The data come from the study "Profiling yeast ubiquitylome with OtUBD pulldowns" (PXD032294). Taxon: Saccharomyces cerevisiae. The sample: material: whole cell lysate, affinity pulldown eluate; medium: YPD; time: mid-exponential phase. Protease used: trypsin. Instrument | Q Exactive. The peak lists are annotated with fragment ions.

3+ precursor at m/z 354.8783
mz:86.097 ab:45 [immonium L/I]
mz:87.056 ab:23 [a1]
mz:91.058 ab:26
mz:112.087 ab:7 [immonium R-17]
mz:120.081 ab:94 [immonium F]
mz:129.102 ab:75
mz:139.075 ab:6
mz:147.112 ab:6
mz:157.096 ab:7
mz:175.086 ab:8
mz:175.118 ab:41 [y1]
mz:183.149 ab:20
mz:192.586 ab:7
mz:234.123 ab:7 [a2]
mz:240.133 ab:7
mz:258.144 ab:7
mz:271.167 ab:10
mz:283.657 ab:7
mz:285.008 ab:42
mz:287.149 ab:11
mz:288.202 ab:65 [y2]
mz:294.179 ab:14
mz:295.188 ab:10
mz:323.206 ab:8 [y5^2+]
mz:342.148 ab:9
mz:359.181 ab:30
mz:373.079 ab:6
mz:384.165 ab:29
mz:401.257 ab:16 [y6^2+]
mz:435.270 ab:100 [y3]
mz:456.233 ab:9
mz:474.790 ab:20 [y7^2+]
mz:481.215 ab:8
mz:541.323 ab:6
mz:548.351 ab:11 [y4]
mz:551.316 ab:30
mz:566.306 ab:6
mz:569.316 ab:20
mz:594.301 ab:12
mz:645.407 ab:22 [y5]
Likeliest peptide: NFRPIFLR
Posterior probability: 99%
Formula: C51H79N15O10 | Calculated monoisotopic mass: 1061.6134 Da | Error: -0.3 ppm | Intensity explained: 52% | Backbone bonds with an ion: 7 of 7 | Neutral mass: 1061.613 Da | Stretches of unproven order: none